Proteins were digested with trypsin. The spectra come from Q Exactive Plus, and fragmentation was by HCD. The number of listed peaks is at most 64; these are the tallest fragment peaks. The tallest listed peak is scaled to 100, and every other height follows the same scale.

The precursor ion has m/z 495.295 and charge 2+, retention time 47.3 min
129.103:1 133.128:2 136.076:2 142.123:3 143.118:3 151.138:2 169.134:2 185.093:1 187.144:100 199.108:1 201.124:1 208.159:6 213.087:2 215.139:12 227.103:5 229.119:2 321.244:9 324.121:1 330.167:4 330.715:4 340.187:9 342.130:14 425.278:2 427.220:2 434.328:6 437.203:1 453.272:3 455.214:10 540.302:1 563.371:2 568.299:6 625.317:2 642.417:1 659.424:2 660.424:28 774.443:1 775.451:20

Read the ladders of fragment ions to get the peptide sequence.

Precursor m/z 495.295, charge 2+, neutral mass 988.575 Da.

Take water plus a proton (19.018) as the start and read the y series from the C-terminus:
y1 151.138: +132.120 = K(+4.03)
y2 208.159: +57.021 = G
y3 321.244: +113.085 = L/I
y4 434.328: +113.084 = L/I
y5 563.371: +129.043 = E
y6 660.424: +97.053 = P
y7 775.451: +115.027 = D
From: last y ion; to: whole peptide (MH+); difference: 214.13 = tentatively L/I + T, order unknown

Reading the b ions from the N-terminus, with a proton (1.007) as the start:
b2 215.139: +214.132 = tentatively L/I + T, order unknown
b3 330.167: +115.028 = D
b4 427.220: +97.053 = P

Sequence with mass gaps: [214.132 Da]DPELLGK[Label:2H(4)]. Each L may be isoleucine.

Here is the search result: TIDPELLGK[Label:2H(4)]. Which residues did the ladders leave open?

214.132 = TI (calculated 214.132)
Total: 988.574 Da calculated, 988.575 Da from the precursor.

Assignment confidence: 0.99
Fragment assignments:
y1	151.138
y2	208.159
y3	321.244
y4	434.328
y5	563.371
y6	660.424
y6 2+	330.715
y7	775.451
b2	215.139
b3	330.167
b4	427.220
y1-H2O	133.128
y6-H2O	642.417
a2	187.144
internal DP-CO	185.093
internal PE-CO	199.108
internal ID-CO	201.124
internal DP	213.087
internal PE	227.103
internal ID	229.119
internal DPE-H2O	324.121
internal PEL	340.187
internal DPE	342.130
internal PELL	453.272
internal IDPE	455.214